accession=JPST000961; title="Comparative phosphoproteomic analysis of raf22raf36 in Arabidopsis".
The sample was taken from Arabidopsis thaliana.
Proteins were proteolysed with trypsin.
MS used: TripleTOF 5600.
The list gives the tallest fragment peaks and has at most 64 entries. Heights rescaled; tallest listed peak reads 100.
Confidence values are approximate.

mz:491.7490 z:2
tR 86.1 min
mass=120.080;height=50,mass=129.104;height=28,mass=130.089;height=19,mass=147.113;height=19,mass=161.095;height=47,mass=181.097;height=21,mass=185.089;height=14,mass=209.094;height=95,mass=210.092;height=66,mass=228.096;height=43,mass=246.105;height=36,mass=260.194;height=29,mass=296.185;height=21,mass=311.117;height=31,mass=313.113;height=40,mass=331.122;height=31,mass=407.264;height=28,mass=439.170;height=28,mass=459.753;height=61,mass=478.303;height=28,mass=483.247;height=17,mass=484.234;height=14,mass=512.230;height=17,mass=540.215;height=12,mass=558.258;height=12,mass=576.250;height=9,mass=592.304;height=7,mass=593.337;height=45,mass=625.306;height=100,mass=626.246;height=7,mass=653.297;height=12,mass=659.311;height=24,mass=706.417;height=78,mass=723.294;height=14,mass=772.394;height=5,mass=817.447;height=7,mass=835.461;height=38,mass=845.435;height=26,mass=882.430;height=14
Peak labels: y1+ +K = 147.113 | y2+ +L = 260.194 | y3+ +F = 407.264 | y4+ +A = 478.303 | y5+ +D = 593.337 | y6+ +L = 706.417 | y7+ +E = 835.461 | b6+ = 723.294 | y1-H2O+ = 129.104 | y7-H2O+ = 817.447 | precursor-CH4SO++ = 459.753 | immonium F = 120.080
Best hit: M[Oxidation]ELDAFLK (firm, 99%)
Mods: oxidation on M1; Error: -0.7 ppm; Share of listed intensity explained: 36%; Cleavages seen: 7 of 7; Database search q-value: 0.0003; Species: Arabidopsis thaliana; Observed mass: 981.483 Da; Order taken from the database: none